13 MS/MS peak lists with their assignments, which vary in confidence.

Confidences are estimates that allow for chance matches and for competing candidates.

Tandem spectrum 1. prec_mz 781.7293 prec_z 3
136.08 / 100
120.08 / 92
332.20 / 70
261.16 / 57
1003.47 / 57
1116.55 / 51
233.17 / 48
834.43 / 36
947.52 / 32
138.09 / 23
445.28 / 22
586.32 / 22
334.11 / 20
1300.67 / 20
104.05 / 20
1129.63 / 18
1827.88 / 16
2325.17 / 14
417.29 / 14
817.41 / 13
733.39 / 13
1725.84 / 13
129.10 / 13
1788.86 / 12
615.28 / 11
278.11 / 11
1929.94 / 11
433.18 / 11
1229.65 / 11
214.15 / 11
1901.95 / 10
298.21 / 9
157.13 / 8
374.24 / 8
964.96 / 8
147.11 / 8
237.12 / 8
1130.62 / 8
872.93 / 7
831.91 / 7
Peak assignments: no ion series assigned
Candidate peptides: no reliable match

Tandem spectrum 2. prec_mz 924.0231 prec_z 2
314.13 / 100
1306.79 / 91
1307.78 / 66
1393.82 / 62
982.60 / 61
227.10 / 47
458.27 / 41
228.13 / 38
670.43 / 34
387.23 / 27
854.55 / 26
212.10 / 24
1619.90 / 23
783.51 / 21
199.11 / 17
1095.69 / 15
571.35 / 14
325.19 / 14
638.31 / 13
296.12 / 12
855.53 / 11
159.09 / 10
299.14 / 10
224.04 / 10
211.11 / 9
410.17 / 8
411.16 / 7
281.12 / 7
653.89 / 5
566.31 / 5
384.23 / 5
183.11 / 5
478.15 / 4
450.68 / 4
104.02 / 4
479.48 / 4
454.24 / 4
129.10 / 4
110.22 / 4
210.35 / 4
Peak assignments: 387.23: y(3) +PTR[Methyl]; 458.27: y(4) +A; 571.35: y(5) +I; 670.43: y(6) +V; 783.51: y(7) +I; 854.55: y(8) +A; 982.60: y(9) +Q; 1095.69: y(10) +I; 1306.79: y(12) +PN; 653.89: y(12)++; 1393.82: y(13) +S; 1619.90: y(15) +PE; 228.13: b(2) +IN; 325.19: b(3) +P; 638.31: b(6) +ESP; 211.11: b(2)-NH3; 199.11: int(PT); 212.10: int(NP); 227.10: int(PE); 281.12: int(SPN-H2O); 296.12: int(PES-H2O); 299.14: int(SPN); 314.13: int(PES)
Candidate peptides:
1. INPESPNIQAIVIAPTR[Methyl] - fairly high

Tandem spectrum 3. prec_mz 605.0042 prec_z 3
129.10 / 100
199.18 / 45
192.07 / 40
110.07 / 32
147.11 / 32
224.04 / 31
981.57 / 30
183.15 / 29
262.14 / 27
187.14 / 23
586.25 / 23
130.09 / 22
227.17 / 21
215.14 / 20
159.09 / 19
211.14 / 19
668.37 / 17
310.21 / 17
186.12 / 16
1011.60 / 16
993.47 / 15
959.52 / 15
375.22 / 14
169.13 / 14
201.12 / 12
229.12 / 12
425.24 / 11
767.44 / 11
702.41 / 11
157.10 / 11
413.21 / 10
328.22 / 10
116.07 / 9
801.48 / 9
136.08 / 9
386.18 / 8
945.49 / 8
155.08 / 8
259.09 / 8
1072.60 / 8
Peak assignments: 147.11: y(1) +K; 262.14: y(2) +D; 375.22: y(3) +L; 702.41: y(6) +DVI; 801.48: y(7) +V; 1011.60: y(9) +PL; 129.10: y(1)-H2O; 130.09: y(1)-NH3
Candidate peptides:
1. KDEE[Methyl]TGKPLVDVILDK - very low
2. KDE[Methyl]ETGKPLVDVILDK - very low
3. KD[Methyl]EETGKPLVDVILDK - very low
Localization is not certain.

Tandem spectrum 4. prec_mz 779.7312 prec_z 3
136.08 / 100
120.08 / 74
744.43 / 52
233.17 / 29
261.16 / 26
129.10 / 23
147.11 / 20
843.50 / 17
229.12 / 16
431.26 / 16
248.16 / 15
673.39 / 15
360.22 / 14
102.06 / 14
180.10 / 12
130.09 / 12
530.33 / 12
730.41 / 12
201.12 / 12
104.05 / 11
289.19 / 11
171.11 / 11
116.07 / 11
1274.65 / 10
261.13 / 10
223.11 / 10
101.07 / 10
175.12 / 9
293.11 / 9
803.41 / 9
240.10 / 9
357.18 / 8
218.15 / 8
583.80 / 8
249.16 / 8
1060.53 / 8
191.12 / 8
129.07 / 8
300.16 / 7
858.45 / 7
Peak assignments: 147.11: y(1) +K; 218.15: y(2) +A; 289.19: y(3) +A; 431.26: y(5) +AA; 530.33: y(6) +V; 673.39: y(7) +E[+14.0157]; 744.43: y(8) +A; 843.50: y(9) +V; 261.16: b(2) +FI; 360.22: b(3) +V; 858.45: b(8); 129.10: y(1)-H2O; 130.09: y(1)-NH3; 201.12: y(2)-NH3; 233.17: a(2); 171.11: int(AV); 229.12: int(VE); 293.11: int(YE); 300.16: int(AVE); 357.18: int(EQV); 101.07: Imm-Q; 102.06: Imm-E; 120.08: Imm-F; 136.08: Imm-Y
Candidate peptides:
1. FIVGPC[+71.0371]AVESYEQVAE[+14.0157]VAAAAK - low

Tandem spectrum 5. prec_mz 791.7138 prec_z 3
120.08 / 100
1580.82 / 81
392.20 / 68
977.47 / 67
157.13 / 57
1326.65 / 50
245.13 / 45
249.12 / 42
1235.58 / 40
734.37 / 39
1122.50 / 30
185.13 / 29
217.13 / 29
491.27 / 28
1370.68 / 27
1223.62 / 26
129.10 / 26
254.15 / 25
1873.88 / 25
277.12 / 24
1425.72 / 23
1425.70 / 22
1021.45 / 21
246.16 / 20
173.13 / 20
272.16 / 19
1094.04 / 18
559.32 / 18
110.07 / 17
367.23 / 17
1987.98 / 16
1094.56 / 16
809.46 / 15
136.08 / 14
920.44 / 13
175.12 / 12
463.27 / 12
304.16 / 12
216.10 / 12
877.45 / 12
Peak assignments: 175.12: y(1) +R; 246.16: y(2) +A; 559.32: y(5) +LAE; 809.46: y(7) +HI; 1326.65: y(11); 1425.72: y(12) +V; 877.45: y(15)++ +TNI; 277.12: b(2) +FE; 249.12: a(2); 216.10: int(GGT); 110.07: Imm-H; 120.08: Imm-F
Candidate peptides:
1. FEGGTQTNIVC[+71.0371]DEVHILAEAR - fairly high

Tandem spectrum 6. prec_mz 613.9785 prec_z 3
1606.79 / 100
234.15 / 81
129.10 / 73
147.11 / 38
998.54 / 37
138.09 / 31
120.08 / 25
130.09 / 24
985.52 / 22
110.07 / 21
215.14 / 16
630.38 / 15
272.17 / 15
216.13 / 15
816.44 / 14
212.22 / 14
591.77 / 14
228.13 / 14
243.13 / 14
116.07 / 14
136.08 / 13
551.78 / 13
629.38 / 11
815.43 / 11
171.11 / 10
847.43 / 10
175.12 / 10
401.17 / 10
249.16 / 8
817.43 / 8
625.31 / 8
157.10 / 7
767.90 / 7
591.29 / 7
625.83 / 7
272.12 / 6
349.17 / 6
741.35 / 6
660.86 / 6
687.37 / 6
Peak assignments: 147.11: y(1) +K; 234.15: y(2) +S; 349.17: y(3) +D; 551.78: b(9)++; 625.31: b(10)++ +F; 1606.79: b(13) +VE[Methyl]D; 129.10: y(1)-H2O; 130.09: y(1)-NH3; 216.13: y(2)-H2O; 215.14: int(VE[Methyl]-CO); 243.13: int(VE[Methyl]); 120.08: Imm-F
Candidate peptides:
1. REGFIRDVEFVE[Methyl]DSK - very low

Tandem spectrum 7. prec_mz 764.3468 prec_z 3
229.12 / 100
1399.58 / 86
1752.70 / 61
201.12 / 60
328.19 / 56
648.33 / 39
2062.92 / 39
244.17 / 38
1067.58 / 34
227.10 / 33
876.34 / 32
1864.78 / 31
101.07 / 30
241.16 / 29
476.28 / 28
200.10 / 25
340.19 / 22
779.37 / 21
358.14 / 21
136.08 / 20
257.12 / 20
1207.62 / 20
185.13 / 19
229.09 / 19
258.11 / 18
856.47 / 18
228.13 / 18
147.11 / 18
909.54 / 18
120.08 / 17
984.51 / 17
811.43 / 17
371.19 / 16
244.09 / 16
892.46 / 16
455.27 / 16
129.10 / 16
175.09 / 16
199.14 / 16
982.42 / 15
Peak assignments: 476.28: y(4); 648.33: y(6) +GD; 779.37: y(7) +M; 892.46: y(8) +I; 876.34: y(15)++; 1864.78: y(16) +I; 982.42: y(17)++ +V; 2062.92: y(18) +V; 229.12: b(2) +VE; 328.19: b(3) +V; 1399.58: b(12); 201.12: a(2); 199.14: int(VV); 136.08: Imm-Y
Candidate peptides:
1. VEVVIPEEYMGDIMGDITSR, carrying a calcium ion in place of two protons (+37.947 Da) at an undetermined site - low

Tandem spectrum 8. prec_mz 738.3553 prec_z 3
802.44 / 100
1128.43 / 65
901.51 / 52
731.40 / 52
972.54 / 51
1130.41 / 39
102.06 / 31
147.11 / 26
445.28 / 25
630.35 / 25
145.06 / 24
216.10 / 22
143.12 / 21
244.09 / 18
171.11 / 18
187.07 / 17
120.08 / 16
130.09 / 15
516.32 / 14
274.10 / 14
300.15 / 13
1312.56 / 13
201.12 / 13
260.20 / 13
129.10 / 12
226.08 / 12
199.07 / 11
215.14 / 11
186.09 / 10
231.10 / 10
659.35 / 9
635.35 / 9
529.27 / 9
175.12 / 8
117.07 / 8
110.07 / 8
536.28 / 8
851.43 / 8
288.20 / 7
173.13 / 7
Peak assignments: 147.11: y(1) +K; 260.20: y(2) +I; 445.28: y(4) +GQ; 516.32: y(5) +A; 630.35: y(6) +N; 731.40: y(7) +T; 802.44: y(8) +A; 901.51: y(9) +V; 972.54: y(10) +A; 145.06: b(2) +SG; 274.10: b(3) +E; 1128.43: b(11); 1312.56: b(13) +IA; 129.10: y(1)-H2O; 130.09: y(1)-NH3; 117.07: a(2); 143.12: int(AV-CO); 171.11: int(AV); 186.09: int(NA); 187.07: int(GE); 215.14: int(TI); 216.10: int(TN); 231.10: int(ET); 300.15: int(IAD); 102.06: Imm-E
Candidate peptides:
1. SGETEDSTIADIAVATNAGQIK with a sodium ion in place of a proton (+21.982 Da); the site is not settled - fairly high

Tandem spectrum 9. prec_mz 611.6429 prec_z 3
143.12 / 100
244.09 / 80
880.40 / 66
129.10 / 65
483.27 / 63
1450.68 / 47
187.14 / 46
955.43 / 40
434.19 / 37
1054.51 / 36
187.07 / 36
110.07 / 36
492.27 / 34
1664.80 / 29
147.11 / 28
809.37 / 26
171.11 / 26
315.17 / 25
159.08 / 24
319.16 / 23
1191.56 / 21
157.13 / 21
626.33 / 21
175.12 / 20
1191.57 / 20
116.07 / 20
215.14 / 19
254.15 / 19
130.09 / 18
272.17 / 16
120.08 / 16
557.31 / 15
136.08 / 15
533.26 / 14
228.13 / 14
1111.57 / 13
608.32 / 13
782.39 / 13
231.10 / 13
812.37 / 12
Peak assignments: 175.12: y(1) +R; 483.27: y(4) +PNP; 626.33: y(5) +E[Methyl]; 1111.57: y(10); 608.32: y(5)-H2O; 231.10: a(2); 110.07: Imm-H
Candidate peptides:
1. EEGAVVHELSGVE[Methyl]PNPR - low

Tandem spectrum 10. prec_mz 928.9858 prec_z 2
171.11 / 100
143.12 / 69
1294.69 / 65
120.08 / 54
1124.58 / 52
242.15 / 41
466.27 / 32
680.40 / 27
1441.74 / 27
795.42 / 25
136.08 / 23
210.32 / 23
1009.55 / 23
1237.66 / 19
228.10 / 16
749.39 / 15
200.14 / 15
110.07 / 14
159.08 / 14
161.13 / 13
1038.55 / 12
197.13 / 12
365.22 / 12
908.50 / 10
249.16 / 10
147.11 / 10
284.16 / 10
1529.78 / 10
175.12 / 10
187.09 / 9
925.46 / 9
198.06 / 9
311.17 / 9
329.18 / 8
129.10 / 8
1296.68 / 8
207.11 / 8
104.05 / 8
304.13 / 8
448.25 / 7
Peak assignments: no ion series assigned
Candidate peptides: no reliable match

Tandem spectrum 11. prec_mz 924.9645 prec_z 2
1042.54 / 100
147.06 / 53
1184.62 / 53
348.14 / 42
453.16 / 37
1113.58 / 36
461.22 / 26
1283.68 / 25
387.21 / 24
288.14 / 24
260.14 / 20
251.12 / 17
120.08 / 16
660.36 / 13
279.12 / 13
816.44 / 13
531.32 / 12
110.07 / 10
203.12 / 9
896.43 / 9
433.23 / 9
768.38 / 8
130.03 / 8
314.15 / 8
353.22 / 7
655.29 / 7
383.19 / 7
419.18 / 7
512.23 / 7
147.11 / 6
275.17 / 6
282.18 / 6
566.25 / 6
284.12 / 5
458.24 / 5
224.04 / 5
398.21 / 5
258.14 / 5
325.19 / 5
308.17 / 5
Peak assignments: 147.11: y(1) +K; 275.17: y(2) +Q; 531.32: y(4) +E[+14.0157]L; 660.36: y(5) +E; 816.44: y(7) +GV; 1042.54: y(9) +PE; 1113.58: y(10) +A; 1184.62: y(11) +A; 1283.68: y(12) +V; 279.12: b(2) +FM; 453.16: b(3) +C[+71.0371]; 566.25: b(4) +L; 258.14: y(2)-NH3; 251.12: a(2); 260.14: int(C[+71.0371]L-CO); 284.12: int(PEG); 288.14: int(C[+71.0371]L); 383.19: int(PEGV); 387.21: int(C[+71.0371]LV); 419.18: int(MC[+71.0371]L); 458.24: int(C[+71.0371]LVA); 512.23: int(PEGVE); 655.29: int(PEGVEE[+14.0157]); 120.08: Imm-F
Candidate peptides:
1. FMC[+71.0371]LVAAPEGVEE[+14.0157]LQK - very low

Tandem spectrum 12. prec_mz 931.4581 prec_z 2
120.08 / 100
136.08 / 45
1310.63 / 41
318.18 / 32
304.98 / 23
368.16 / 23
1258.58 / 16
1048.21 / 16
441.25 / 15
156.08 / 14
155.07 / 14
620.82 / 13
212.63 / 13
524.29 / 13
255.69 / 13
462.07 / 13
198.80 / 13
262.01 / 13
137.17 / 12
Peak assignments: 156.08: y(1) +H; 441.25: y(4) +IAT; 1310.63: y(13); 318.18: b(3) +LGF; 368.16: int(GFY); 120.08: Imm-F; 136.08: Imm-Y
Candidate peptides:
1. LGFYAPTAGQEASQIATH - low

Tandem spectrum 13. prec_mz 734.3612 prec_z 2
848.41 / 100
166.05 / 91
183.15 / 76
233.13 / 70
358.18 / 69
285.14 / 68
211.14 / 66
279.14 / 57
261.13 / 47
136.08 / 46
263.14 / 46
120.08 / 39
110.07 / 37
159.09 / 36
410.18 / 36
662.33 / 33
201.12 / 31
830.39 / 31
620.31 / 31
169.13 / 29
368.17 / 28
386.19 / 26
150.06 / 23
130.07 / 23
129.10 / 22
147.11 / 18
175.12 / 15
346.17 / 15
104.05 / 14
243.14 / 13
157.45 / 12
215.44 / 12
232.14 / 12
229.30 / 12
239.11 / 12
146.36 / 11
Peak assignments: 166.05: y(1) +M[Oxidation]; 279.14: y(2) +L; 410.18: y(3) +M; 620.31: y(5) +PI; 285.14: b(2) +FH; 386.19: b(3) +T; 662.33: b(5) +IY; 848.41: b(6) +W; 261.13: y(2)-H2O; 368.17: b(3)-H2O; 830.39: b(6)-H2O; 183.15: int(PI-CO); 211.14: int(PI); 239.11: int(HT); 104.05: Imm-M; 110.07: Imm-H; 120.08: Imm-F; 136.08: Imm-Y; 159.09: Imm-W
Candidate peptides:
1. FHTIYWPIMLM[Oxidation] - fairly high

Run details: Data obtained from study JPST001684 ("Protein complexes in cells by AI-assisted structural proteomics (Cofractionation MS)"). The sample analysed here came from Bacillus subtilis subsp. subtilis str. 168. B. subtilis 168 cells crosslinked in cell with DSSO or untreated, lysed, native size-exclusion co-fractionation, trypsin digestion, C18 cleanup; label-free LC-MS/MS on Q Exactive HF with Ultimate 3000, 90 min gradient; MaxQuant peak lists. Protein digestion was performed with trypsin.